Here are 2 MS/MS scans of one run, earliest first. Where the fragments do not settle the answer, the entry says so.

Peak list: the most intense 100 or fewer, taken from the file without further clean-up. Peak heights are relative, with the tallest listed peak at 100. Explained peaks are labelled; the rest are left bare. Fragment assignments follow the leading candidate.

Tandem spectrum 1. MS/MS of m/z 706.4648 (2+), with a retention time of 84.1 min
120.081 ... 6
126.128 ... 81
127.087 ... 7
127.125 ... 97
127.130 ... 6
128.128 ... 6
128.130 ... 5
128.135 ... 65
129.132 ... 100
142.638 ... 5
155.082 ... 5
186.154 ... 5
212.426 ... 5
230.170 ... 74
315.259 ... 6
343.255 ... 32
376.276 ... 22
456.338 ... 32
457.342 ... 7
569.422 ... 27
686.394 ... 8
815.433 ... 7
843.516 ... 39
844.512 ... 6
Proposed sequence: unassigned
Neutral mass: 1410.915 Da

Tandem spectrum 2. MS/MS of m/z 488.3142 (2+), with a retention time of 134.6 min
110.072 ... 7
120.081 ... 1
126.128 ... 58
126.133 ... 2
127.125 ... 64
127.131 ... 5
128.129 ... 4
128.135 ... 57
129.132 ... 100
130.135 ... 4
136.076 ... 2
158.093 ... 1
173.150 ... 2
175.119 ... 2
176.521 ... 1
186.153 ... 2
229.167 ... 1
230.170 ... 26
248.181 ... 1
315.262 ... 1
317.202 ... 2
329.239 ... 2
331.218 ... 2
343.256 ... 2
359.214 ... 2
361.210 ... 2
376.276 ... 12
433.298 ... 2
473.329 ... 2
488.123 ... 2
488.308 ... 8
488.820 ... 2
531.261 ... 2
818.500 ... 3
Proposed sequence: unidentified
Neutral mass: 974.614 Da

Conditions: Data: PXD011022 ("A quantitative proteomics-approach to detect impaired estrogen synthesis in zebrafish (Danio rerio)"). The sample analysed here came from Danio rerio. Digestion: trypsin. Data were collected on Q Exactive.